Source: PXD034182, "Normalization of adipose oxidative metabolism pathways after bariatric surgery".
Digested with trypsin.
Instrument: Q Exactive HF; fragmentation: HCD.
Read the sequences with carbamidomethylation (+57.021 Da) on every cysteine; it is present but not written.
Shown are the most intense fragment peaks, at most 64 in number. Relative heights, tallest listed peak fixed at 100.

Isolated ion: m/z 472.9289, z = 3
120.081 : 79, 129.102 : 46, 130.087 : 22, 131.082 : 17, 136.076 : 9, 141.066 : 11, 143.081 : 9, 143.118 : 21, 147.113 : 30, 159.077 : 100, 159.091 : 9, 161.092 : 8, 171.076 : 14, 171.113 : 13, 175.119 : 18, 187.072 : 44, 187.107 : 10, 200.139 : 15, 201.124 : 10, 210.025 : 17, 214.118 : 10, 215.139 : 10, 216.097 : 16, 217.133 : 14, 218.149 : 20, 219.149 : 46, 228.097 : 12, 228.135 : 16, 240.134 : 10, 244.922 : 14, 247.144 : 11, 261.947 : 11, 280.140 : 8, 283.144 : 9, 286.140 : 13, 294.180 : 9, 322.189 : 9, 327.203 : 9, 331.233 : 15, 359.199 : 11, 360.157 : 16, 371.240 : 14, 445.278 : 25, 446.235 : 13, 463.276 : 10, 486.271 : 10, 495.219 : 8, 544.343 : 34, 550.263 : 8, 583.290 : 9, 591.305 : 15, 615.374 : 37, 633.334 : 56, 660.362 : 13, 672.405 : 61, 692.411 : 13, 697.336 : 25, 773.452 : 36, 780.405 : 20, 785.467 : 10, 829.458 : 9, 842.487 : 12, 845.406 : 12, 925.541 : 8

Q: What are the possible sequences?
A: DAVSTGLTGAVNLAK (99%)

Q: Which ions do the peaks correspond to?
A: y1 (147.113), y2 (218.149), y3 (331.233), y4 (445.278), y5 (544.343), y7 (672.405), y8 (773.452), b2 (187.072), b3 (286.140), y1-H2O (129.102), y1-NH3 (130.087), y2-H2O (200.139), y2-NH3 (201.124), y10-H2O (925.541), y10-H2O(2+) (463.276), a2 (159.077), int GAV (228.135), int VNL (327.203)